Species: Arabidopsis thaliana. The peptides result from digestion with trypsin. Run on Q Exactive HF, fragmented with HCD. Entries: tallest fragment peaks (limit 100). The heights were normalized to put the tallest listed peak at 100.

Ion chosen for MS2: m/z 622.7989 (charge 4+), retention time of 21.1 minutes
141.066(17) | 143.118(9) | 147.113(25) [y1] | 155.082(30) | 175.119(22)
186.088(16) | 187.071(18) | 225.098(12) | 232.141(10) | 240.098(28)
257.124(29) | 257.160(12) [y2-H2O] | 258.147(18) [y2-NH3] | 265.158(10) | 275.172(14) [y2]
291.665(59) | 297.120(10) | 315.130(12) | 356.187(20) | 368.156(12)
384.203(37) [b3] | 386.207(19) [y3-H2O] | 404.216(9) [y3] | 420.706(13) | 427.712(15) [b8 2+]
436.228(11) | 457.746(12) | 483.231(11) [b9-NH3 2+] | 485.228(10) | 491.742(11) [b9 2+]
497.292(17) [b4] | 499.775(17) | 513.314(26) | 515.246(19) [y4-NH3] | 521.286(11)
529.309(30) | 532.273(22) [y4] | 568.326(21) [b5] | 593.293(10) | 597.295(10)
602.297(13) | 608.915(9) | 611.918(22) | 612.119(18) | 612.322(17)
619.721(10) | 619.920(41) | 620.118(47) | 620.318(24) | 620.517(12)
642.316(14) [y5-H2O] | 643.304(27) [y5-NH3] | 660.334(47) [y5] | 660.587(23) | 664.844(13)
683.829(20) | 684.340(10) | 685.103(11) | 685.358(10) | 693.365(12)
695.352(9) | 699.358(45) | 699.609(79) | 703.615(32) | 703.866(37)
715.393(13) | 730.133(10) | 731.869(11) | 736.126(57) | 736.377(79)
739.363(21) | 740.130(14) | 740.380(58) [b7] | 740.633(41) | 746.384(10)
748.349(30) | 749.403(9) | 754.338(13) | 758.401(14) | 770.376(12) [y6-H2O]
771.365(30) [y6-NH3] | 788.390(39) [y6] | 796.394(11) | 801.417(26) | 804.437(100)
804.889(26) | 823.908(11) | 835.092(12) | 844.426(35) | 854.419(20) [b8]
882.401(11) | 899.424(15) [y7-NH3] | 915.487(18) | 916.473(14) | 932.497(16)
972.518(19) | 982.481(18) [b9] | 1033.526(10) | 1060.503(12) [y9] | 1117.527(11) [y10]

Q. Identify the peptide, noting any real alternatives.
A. VFHLAGN(+0.98)NQQGGFGGSQQQQEQK (prob. 85%); VFHLAGNN(+0.98)QQGGFGGSQQQQEQK (prob. 10%)

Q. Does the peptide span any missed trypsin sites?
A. No.

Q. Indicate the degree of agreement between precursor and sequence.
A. That is an error of +5.5 ppm, since the calculated m/z is 622.7955.